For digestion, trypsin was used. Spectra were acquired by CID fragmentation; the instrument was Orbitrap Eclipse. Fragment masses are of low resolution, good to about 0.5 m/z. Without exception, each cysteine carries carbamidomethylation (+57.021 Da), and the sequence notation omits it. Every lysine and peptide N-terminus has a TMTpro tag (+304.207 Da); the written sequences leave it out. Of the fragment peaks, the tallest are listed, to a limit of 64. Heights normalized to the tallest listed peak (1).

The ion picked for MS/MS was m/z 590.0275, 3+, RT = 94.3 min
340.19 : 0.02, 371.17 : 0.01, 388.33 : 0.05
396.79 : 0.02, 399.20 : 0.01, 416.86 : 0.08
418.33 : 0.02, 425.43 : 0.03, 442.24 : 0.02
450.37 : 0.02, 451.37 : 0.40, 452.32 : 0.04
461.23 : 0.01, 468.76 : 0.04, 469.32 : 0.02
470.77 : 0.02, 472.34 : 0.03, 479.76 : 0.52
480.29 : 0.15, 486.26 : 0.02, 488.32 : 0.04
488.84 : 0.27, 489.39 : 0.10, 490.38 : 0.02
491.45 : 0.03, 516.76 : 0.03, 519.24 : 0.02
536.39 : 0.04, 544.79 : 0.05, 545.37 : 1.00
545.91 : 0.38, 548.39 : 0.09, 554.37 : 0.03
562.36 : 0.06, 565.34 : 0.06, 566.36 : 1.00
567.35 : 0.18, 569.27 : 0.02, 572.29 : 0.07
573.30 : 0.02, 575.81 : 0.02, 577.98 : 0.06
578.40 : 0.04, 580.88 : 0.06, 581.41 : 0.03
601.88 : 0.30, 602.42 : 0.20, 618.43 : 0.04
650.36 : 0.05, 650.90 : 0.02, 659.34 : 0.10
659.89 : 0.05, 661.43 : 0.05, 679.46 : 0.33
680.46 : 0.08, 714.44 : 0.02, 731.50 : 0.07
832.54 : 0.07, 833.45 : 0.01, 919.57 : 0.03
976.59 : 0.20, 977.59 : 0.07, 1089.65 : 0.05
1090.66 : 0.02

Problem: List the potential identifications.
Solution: IAELTSGLLDK (very strong, 99%)

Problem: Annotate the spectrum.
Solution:
mz,ion
451.37,y_1
566.36,y_2
679.46,y_3
425.43,y_5^2
468.76,y_6^2
418.33,b_1
489.39,b_2
618.43,b_3
731.50,b_4
832.54,b_5
919.57,b_6
976.59,b_7
488.84,b_7^2
1089.65,b_8
545.37,b_8^2
601.88,b_9^2
659.34,b_10^2
548.39,y_2-H2O
661.43,y_3-H2O
479.76,b_7-H2O^2
536.39,b_8-H2O^2
650.36,b_10-H2O^2
452.32,y_1 iso1
490.38,b_2 iso1
567.35,y_2 iso1
680.46,y_3 iso1
833.45,b_5 iso1
977.59,b_7 iso1
1090.66,b_8 iso1

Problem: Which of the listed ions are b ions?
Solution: b1, b2, b3, b4, b5, b6, b7, b8, b9 and b10.

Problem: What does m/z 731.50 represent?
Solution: m/z: 731.50 | Ion: b_4 | Description: the first 4 residues (IAEL), charge 1+